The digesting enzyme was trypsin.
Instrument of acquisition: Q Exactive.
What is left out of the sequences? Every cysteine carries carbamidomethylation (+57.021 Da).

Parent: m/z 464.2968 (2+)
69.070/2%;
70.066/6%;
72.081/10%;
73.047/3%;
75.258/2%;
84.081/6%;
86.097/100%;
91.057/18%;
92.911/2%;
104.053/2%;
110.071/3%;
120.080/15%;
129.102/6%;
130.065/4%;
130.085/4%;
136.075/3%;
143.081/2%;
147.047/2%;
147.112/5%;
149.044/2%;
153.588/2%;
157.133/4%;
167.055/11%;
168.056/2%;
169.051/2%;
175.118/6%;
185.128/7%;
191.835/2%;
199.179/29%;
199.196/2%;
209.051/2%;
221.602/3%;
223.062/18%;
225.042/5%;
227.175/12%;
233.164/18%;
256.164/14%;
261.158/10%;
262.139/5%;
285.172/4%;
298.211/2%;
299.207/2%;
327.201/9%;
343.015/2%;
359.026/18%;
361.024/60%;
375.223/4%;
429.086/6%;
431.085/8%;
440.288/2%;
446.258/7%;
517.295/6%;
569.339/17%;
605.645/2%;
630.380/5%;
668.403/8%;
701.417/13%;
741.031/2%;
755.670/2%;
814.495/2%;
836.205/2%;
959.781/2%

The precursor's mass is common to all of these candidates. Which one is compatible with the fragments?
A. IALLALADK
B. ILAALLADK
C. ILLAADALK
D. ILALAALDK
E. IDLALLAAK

Which one? D, ILALAALDK.

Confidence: very high
Peaks accounted for: y1 147.11, y2 262.14, y3 375.22, y4 446.26, y5 517.30, y6 630.38, y7 701.42, y8 814.50, b2 227.18, b3 298.21, y1-H2O 129.10, y1-NH3 130.09, a2 199.18, int. ALA 256.16, int. ALAA 327.20, Imm-K-NH3 84.08, Imm-L/I 86.10